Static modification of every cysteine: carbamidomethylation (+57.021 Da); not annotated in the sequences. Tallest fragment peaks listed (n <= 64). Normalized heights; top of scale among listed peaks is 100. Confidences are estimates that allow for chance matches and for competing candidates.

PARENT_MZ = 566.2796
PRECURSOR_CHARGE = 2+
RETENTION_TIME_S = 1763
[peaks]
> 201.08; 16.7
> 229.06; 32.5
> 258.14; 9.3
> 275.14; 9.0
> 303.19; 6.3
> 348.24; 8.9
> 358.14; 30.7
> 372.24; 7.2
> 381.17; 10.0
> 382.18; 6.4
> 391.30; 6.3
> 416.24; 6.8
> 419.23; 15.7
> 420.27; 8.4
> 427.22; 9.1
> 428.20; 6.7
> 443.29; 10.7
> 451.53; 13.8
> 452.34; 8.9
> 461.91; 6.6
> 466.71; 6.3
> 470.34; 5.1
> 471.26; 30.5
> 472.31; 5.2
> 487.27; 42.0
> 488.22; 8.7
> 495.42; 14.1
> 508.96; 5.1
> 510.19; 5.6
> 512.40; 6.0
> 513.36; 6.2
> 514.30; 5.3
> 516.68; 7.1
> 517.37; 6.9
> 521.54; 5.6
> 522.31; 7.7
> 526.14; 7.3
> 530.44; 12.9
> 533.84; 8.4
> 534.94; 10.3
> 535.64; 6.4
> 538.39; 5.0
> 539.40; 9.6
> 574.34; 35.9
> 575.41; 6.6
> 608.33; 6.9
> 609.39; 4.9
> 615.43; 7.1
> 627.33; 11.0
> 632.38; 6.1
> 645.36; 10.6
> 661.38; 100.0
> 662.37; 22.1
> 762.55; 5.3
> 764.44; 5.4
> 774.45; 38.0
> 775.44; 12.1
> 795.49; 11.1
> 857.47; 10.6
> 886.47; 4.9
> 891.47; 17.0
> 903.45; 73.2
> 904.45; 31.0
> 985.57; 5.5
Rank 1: VEELSSPDQK (prob. 99%)
Elemental formula: C47H78N12O20
Error: -0.8 ppm
Bond coverage: 7 of 9
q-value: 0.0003
Order not shown by the fragments: V1-E2, P7-D8
Assignments: a2 at 201.08 | b2 at 229.06 | y2-NH3 at 258.14 | y2 at 275.14 | b3 at 358.14 | y3-H2O at 372.24 | a4 at 443.29 | y4-NH3 at 470.34 | b4 at 471.26 | b4 13C at 472.31 | y4 at 487.27 | y4 13C at 488.22 | y5 at 574.34 | y5 13C at 575.41 | b6-H2O at 627.33 | b6 at 645.36 | y6 at 661.38 | y6 13C at 662.37 | y7 at 774.45 | y7 13C at 775.44 | b8 at 857.47 | y8-NH3 at 886.47 | y8 at 903.45 | y8 13C at 904.45 | b9 at 985.57

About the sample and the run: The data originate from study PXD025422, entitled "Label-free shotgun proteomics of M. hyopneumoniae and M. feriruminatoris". Species in the dataset: Mesomycoplasma hyopneumoniae 232 and Mycoplasma feriruminatoris. Conditions of this sample: strain: 232; material: cells; medium: Hayflick medium without glucose with 0.5% sodium pyruvate; time: 48 h growth. Digested with trypsin. The mass spectrometer used was LTQ Orbitrap Velos, with CID as the fragmentation method. Low-resolution MS/MS; allow 0.5 m/z on fragment masses.